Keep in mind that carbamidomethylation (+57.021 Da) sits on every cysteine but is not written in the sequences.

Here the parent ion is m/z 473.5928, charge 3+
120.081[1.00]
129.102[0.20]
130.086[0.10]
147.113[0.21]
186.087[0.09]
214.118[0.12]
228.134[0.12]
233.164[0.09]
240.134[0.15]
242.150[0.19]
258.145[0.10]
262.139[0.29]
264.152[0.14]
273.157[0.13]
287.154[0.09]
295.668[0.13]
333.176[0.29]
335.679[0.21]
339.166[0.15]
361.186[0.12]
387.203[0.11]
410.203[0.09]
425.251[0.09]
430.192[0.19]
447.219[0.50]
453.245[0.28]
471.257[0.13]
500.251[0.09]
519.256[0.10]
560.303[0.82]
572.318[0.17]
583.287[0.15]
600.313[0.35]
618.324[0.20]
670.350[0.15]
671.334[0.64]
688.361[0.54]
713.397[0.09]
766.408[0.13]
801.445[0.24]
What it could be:
- EKNVFLQLNADK	0.99
Formula: C63H103N17O20
Measured neutral mass: 1417.757 Da
Order taken from the database: E1-K2, N3-V4
Fragment matches: 120.081 immonium F | 129.102 y1-H2O | 130.086 y1-NH3 | 147.113 y1 | 186.087 internal-NA | 214.118 internal-NV | 228.134 internal-LN | 240.134 b2-H2O | 242.150 internal-LQ | 258.145 b2 | 262.139 y2 | 333.176 y3 | 335.679 y6-H2O^2 | 361.186 internal-NVF | 430.192 y4-NH3 | 447.219 y4 | 453.245 b4-H2O | 471.257 b4 | 560.303 y5 | 600.313 b5-H2O | 618.324 b5 | 670.350 y6-H2O | 671.334 y6-NH3 | 688.361 y6 | 713.397 b6-H2O | 801.445 y7

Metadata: The sample: material: biological traces on historical clothing; extract: SDS-PAGE single band, trypsin digest. The proteins had been digested by trypsin. Source instrument: Orbitrap Astral.